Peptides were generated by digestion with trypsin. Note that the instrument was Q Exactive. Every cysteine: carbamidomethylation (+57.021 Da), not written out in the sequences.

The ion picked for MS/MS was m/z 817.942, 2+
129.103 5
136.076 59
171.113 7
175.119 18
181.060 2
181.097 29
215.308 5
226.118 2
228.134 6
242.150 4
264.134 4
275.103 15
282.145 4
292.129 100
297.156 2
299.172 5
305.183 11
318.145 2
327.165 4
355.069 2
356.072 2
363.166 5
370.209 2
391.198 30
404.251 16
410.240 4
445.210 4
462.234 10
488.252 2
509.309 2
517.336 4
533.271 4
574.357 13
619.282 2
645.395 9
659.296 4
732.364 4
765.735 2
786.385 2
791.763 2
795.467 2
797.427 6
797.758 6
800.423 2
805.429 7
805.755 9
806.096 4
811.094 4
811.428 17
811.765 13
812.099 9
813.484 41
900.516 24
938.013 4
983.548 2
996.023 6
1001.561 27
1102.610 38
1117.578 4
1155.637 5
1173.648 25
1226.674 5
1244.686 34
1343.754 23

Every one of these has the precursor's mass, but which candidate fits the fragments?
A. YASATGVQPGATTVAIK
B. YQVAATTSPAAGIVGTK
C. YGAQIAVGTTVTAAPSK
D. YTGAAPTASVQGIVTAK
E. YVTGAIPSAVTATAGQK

B, YQVAATTSPAAGIVGTK.

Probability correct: 0.99
Annotated peaks:
y1-H2O	129.103
immonium Y	136.076
VA internal	171.113
QV internal	228.134
VAA internal	242.150
a2	264.134
b2-NH3	275.103
b2	292.129
PAAG internal	297.156
QVA internal	299.172
y3	305.183
SPAA internal	327.165
QVAA internal	370.209
b3	391.198
y4	404.251
PAAGI internal	410.240
b4-NH3	445.210
b4	462.234
PAAGIV internal	509.309
y5	517.336
b5	533.271
y6	574.357
y7	645.395
y9-H2O	795.467
y9	813.484
y10	900.516
y11-H2O	983.548
y11	1001.561
y12	1102.610
y13-H2O	1155.637
y13	1173.648
y14-H2O	1226.674
y14	1244.686
y15	1343.754